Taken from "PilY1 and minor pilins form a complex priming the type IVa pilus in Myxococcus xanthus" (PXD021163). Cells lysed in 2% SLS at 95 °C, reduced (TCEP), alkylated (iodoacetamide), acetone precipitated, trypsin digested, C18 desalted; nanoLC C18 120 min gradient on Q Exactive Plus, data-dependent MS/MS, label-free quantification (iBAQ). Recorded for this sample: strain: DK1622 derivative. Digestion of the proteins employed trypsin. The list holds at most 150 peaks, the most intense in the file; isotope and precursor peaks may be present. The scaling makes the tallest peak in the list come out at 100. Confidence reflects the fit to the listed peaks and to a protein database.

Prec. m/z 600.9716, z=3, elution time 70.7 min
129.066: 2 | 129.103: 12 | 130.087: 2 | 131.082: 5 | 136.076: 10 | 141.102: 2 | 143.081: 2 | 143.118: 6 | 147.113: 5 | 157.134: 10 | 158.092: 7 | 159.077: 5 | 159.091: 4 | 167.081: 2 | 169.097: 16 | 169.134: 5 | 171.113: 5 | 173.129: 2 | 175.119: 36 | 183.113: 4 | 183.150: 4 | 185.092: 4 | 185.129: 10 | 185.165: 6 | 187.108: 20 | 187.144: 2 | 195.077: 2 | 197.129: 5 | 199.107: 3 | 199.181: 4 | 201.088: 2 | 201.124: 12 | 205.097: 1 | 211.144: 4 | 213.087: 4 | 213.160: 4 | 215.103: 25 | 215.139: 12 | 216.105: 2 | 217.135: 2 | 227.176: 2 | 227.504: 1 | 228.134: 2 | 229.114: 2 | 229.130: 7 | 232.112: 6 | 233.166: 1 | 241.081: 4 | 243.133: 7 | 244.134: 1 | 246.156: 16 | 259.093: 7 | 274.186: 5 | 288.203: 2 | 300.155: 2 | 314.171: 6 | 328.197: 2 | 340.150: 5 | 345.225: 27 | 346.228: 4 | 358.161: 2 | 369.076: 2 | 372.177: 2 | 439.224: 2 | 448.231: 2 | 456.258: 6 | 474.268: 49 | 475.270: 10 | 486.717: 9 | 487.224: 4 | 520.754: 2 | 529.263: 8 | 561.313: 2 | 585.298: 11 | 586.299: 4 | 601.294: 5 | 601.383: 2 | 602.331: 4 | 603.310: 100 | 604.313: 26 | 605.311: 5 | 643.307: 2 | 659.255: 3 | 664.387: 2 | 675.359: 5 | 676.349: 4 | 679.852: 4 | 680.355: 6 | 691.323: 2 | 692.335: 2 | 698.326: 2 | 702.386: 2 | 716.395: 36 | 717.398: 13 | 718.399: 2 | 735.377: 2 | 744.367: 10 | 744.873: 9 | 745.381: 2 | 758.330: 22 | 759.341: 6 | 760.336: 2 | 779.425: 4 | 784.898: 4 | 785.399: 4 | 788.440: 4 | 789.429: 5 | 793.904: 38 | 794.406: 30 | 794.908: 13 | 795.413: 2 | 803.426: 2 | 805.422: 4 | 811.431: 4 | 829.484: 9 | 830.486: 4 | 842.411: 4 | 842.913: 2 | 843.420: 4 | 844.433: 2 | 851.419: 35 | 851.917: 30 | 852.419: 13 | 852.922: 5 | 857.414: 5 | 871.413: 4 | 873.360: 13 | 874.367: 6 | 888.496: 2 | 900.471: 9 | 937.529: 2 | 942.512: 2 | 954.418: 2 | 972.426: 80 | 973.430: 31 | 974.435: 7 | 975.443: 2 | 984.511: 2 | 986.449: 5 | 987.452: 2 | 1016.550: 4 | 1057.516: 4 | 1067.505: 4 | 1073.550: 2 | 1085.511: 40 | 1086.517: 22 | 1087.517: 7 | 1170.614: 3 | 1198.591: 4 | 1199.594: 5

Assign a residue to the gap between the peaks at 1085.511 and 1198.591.
That is a gap of 113.080, so it matches leucine or isoleucine (L/I) (residue mass 113.084).

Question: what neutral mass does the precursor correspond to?
1799.893 Da, which is the difference m/z − 1.00728 multiplied by 3.

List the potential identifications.
VDVEREEDLLEEVAR (firm)

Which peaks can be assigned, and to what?
175.119,y1
246.156,y2
345.225,y3
474.268,y4
603.310,y5
716.395,y6
829.484,y7
1073.550,y9
679.852,y11(2+)
744.367,y12(2+)
793.904,y13(2+)
851.419,y14(2+)
215.103,b2
314.171,b3
972.426,b8
486.717,b8(2+)
1085.511,b9
1198.591,b10
158.092,y1-17
229.130,y2-17
328.197,y3-17
456.258,y4-18
585.298,y5-18
784.898,y13-18(2+)
785.399,y13-17(2+)
842.411,y14-18(2+)
954.418,b8-18
1067.505,b9-18
187.108,a2
1057.516,a9
143.118,internal VA-28
171.113,internal VA
199.181,internal LL-28
215.139,internal LE-28
227.176,internal LL
241.081,internal EE-18
243.133,internal LE
259.093,internal EE
300.155,internal EVA
340.150,internal EDL-18
358.161,internal EDL
372.177,internal LEE
216.105,b2 iso1
244.134,internal LE iso1
346.228,y3 iso1
475.270,y4 iso1
586.299,y5-18 iso1
604.313,y5 iso1
605.311,y5 iso2
680.355,y11(2+) iso1
717.398,y6 iso1
718.399,y6 iso2
744.873,y12(2+) iso1
745.381,y12(2+) iso2
794.406,y13(2+) iso1
794.908,y13(2+) iso2
795.413,y13(2+) iso3
830.486,y7 iso1
842.913,y14-18(2+) iso1
851.917,y14(2+) iso1
852.419,y14(2+) iso2
852.922,y14(2+) iso3
973.430,b8 iso1
974.435,b8 iso2
975.443,b8 iso3
1086.517,b9 iso1
1087.517,b9 iso2
1199.594,b10 iso1